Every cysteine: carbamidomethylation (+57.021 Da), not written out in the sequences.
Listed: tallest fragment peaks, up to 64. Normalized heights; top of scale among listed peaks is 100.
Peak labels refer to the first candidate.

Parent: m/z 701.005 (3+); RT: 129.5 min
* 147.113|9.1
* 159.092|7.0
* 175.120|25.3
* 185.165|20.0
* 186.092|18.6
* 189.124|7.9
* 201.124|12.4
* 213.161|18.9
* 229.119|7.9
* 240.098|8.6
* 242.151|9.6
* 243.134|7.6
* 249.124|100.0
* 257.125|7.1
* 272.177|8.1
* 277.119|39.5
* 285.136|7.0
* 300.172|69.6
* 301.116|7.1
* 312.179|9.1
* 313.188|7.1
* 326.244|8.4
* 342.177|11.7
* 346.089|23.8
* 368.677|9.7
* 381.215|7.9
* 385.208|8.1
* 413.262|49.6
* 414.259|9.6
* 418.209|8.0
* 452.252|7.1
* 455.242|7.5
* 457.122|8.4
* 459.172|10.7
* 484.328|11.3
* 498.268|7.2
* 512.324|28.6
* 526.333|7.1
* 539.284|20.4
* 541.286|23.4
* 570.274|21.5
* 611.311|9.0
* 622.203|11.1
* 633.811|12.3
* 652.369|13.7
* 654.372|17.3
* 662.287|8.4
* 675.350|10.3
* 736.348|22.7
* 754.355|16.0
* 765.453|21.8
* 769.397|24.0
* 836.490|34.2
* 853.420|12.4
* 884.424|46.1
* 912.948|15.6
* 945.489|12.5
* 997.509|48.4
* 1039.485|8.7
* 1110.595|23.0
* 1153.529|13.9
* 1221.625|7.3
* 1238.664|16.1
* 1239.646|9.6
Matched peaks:
175.12	y1 +R
312.18	y2 +H
541.29	y4 +QT
654.37	y5 +I
769.40	y6 +D
385.21	y6++
884.42	y7 +D
997.51	y8 +L
1110.60	y9 +L
1238.66	y10 +Q
912.95	y15++
277.12	b2 +FE
622.20	b5 +DDD
1221.63	y10-NH3
611.31	y10-NH3++
675.35	y11-NH3++
249.12	a2
346.09	int DDD
459.17	int DDDL
Top candidate: FEDDDLQQLLDDIQTHR, 99%
Chemical formula: C89H137N25O34; Theoretical neutral mass: 2099.9760 Da; Share of listed intensity explained: 42%; Backbone bonds with an ion: 11 of 16; Taxon: Nematostella vectensis; Precursor neutral mass: 2099.993 Da; Order not fixed by the main ion series: F1-E2, L6-Q7, Q14-T15

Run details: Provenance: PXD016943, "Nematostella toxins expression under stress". The material is from Nematostella vectensis. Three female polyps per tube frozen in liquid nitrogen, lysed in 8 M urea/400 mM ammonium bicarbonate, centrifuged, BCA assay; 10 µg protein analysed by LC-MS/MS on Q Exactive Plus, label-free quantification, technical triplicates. The sample: material: whole polyps (3 females pooled); strain: North Carolina population; treatment: control (20 °C, normal conditions). Protease for the digest: trypsin. The data were collected using HCD fragmentation.